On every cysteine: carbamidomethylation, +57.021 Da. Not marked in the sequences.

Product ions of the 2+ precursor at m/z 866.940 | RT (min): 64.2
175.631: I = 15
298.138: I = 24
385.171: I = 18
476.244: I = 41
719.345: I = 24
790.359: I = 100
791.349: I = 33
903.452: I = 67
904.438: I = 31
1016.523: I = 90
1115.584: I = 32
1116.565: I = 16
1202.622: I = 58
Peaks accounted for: y4 (476.244), y6 (719.345), y7 (790.359), y8 (903.452), y9 (1016.523), y10 (1115.584), y11 (1202.622), b3-H2O (298.138), b4-H2O (385.171)
Putative IDs:
1. DSLSQSVLIAQDTAER (confidence 0.90)
Modifications: none | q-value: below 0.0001 | Order not fixed by the main ion series: D1-Q5, Q11-D12, T13-R16

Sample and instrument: Organisms in this study: Streptococcus pneumoniae TIGR4 and Streptococcus pneumoniae D39. The sample: strain: D39; genotype: wild type; material: cell lysate; extract: size-exclusion fractions 4-5, >10 kDa, SDS-PAGE band. Digestion: trypsin. The peptides were measured on Q Exactive HF.